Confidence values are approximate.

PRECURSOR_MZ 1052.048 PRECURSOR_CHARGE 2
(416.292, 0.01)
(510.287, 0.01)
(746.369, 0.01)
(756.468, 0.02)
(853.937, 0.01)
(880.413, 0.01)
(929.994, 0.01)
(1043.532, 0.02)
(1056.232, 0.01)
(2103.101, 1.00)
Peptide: TTVVTDEHSYSKPELAVVK
Certainty: 60%
Precursor neutral mass: 2102.081 Da
Assigned peaks:
y4: 416.292
b7: 746.369
precursor-NH3^2: 1043.532
precursor: 2103.101

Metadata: Material from Flavobacterium johnsoniae was analysed. Conditions of this sample: medium: CYE medium. The enzyme used for digestion was trypsin. The instrument was timsTOF Pro.